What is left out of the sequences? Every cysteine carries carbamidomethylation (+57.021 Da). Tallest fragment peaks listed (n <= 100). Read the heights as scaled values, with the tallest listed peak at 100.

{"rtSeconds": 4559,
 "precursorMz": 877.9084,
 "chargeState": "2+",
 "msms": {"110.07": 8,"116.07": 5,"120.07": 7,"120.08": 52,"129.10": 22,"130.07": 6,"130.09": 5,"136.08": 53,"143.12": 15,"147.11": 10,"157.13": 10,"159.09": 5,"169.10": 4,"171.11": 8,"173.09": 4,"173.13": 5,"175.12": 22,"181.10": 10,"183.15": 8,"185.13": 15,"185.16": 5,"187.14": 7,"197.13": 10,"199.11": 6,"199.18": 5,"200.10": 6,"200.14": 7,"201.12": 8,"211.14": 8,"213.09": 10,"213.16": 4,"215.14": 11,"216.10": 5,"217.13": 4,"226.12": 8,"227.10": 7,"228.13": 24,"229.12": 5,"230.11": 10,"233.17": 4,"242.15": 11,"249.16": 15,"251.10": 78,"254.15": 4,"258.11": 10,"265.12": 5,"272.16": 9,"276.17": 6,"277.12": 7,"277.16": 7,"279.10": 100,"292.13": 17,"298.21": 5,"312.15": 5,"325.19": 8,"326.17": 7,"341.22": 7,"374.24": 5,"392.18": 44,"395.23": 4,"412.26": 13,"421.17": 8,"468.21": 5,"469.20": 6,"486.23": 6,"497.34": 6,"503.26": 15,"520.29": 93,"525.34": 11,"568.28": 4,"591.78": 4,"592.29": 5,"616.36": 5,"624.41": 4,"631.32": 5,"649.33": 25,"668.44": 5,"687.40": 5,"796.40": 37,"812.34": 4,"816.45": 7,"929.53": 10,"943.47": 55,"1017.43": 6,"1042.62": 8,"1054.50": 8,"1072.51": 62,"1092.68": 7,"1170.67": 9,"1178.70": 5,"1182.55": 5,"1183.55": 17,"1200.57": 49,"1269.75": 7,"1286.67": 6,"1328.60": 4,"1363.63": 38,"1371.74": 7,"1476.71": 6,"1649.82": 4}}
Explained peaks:
120.08	Imm-F
136.08	Imm-Y
175.12	y1
199.11	internal EP-CO
227.10	internal EP
230.11	internal QE-CO
249.16	internal YL-CO
251.10	a2
258.11	internal QE
276.17	y2
277.12	internal EF
277.16	internal YL
279.10	b2
292.13	internal YQ
392.18	b3
421.17	internal YQE
503.26	y4-NH3
520.29	y4
568.28	internal YLYQ
591.78	y9-H2O(2+)
592.29	y9-H2O(2+) 13C
631.32	y5-H2O
649.33	y5
796.40	y6
812.34	b6
943.47	y7
1054.50	y8-H2O
1072.51	y8
1182.55	y9-H2O
1183.55	y9-NH3
1200.57	y9
1363.63	y10
1476.71	y11
Match: DYLYQEFFEPFTR (prob. 99%)
Formula: C85H111N17O24 | Monoisotopic mass: 1753.7988 Da | Precursor error: +2.0 ppm | Share of listed intensity explained: 64% | Bond coverage: 10 of 12 | Order taken from the database: D1-Y2, P10-F11

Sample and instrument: Digestion of the proteins employed trypsin. Recorded with HCD fragmentation (instrument: Orbitrap Exploris 480).